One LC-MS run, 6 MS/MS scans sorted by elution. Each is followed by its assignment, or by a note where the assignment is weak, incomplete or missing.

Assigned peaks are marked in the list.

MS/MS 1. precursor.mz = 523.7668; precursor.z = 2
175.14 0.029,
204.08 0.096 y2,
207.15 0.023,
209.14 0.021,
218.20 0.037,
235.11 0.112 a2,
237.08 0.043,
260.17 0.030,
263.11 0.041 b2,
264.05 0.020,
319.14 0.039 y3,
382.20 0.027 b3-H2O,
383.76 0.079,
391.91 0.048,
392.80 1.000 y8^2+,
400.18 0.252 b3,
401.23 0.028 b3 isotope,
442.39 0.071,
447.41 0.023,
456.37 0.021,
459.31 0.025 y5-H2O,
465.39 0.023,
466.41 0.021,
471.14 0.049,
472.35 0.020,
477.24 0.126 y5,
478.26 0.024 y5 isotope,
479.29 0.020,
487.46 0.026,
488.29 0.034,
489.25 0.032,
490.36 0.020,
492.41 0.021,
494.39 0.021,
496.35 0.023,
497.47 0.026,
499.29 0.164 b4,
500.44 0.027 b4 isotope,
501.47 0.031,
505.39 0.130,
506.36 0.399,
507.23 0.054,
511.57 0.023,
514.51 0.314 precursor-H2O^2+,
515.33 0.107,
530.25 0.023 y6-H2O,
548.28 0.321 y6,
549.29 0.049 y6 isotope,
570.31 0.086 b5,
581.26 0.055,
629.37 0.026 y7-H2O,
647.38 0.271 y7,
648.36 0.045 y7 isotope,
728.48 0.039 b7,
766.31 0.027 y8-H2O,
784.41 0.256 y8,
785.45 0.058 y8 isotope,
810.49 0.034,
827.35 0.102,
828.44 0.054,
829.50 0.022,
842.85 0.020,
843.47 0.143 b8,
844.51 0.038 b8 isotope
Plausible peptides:
* YVHVAGTN[Deamidated]GK - 99%

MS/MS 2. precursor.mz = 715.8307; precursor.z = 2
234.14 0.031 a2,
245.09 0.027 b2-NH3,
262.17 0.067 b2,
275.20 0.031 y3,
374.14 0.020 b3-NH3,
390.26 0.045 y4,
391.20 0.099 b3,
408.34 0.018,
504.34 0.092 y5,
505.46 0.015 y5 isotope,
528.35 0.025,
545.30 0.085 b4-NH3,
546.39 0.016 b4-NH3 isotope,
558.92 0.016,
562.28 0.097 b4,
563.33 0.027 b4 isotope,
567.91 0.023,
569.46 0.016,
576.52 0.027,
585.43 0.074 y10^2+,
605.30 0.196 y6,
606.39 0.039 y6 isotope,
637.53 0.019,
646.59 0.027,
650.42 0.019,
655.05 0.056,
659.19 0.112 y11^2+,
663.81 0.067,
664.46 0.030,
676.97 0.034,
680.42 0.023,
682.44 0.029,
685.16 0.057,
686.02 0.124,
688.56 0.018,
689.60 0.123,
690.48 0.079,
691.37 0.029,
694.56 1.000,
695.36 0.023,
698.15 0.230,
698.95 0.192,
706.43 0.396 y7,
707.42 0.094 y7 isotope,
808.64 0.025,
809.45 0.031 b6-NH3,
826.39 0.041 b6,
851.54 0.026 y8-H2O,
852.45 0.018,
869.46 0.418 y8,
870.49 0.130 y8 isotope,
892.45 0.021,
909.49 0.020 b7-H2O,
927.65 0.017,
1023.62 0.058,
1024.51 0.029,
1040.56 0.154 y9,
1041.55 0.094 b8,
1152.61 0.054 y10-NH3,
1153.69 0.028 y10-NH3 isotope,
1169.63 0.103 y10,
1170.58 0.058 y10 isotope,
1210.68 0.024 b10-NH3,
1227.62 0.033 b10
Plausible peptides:
* NFEK[Carbamyl]YTTNDAGK - 90%

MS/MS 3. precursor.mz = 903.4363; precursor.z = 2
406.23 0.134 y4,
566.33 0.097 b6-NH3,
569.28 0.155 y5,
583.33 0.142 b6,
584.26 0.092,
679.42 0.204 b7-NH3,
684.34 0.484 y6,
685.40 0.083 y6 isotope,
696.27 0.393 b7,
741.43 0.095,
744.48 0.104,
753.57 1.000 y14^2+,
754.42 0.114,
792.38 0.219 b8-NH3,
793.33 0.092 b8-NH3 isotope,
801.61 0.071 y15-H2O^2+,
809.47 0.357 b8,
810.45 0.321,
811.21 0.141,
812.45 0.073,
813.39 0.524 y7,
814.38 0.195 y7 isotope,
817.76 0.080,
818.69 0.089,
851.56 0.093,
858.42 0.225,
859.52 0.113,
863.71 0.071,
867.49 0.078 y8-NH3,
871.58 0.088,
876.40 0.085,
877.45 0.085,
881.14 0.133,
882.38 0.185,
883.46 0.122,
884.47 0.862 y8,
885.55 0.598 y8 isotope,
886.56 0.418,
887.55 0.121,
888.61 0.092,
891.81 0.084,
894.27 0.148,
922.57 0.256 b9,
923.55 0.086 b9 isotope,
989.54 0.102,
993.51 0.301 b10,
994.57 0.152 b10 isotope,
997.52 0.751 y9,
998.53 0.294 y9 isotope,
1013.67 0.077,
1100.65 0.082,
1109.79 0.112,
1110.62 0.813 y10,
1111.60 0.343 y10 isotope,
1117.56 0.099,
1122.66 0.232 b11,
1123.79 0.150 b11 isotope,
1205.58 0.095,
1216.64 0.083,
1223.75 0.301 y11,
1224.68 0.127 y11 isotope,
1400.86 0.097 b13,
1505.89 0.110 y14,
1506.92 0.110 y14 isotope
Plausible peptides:
* DANPNAIILAEN[Deamidated]YGSSR - 99%

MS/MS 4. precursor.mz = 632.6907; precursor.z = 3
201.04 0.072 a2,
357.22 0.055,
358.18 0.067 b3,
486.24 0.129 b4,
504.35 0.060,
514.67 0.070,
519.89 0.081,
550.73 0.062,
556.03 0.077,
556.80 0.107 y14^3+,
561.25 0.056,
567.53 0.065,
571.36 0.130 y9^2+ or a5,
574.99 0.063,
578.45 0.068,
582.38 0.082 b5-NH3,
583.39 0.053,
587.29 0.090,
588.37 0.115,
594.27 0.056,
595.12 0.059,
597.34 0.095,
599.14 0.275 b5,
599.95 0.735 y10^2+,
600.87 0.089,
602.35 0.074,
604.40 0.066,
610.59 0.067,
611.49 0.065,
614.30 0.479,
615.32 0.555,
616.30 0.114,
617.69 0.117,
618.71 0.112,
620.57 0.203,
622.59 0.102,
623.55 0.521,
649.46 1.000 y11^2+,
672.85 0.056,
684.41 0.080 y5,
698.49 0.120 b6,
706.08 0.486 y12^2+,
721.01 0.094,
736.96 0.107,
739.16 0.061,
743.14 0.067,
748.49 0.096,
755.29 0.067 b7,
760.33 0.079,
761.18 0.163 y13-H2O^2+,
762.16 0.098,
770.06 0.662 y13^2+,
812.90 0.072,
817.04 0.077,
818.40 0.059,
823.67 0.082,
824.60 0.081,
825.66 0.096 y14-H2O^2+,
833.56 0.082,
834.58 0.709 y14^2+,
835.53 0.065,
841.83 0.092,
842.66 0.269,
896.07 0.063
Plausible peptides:
* DLEQIVGLQTDK[Carbamyl]PLKR - 50%
* DLEQIVGLQTDKPLK[Carbamyl]R - 35%

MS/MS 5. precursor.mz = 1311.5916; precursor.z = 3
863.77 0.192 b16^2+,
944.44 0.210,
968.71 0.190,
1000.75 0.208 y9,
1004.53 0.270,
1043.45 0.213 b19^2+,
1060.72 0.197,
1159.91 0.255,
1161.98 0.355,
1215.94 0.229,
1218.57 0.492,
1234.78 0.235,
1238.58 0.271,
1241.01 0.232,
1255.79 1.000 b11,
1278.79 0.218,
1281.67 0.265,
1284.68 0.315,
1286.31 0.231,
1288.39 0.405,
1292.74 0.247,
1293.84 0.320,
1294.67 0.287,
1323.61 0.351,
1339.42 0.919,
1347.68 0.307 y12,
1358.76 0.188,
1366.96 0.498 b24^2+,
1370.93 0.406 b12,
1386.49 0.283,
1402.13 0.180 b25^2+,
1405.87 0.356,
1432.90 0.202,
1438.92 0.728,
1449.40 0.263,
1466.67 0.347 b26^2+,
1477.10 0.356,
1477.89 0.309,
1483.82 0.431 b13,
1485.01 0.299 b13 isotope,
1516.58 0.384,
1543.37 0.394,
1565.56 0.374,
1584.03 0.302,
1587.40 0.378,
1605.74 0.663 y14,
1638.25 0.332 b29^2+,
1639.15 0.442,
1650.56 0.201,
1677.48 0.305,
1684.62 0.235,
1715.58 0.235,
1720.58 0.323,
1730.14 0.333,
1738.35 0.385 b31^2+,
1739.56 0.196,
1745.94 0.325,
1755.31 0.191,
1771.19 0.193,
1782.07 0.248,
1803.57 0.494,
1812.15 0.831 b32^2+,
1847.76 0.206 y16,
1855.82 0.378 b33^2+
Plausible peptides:
* IEKIEIDDDALDLGNADEDELEEFAEDVESLFSGF picked at isotope +1 - 75%
* IEKIEIDDDALDLGN[Deamidated]ADEDELEEFAEDVESLFSGF - 10%

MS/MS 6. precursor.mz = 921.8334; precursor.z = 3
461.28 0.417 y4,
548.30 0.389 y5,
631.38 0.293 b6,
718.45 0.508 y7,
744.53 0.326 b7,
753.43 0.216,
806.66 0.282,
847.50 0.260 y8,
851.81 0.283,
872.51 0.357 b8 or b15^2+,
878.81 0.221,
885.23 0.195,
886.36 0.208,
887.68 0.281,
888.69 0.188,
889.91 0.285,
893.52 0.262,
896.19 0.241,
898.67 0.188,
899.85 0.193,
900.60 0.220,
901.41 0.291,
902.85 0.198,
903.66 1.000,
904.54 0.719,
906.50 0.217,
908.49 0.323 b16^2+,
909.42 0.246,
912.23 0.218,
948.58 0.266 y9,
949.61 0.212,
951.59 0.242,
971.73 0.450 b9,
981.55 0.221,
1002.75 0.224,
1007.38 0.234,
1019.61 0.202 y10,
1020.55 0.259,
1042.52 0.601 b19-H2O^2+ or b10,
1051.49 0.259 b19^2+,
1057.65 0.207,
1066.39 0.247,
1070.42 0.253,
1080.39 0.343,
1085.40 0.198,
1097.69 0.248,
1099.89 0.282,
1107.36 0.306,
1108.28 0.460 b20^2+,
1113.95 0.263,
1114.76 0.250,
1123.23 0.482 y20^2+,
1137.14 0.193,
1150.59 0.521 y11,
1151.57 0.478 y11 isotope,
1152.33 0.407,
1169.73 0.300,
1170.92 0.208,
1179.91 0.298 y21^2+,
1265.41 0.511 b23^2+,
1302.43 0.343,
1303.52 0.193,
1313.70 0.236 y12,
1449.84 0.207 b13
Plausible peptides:
* GLAYLLIQVAFIFYMATEGISNLSK picked at isotope +1 - 99%

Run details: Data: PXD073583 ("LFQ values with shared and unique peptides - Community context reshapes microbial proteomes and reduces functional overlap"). Conditions of this sample: medium: YCFA medium. Protein digestion was performed with trypsin. Spectra were acquired by CID fragmentation. The fragment scans are low resolution (about ±0.5 m/z).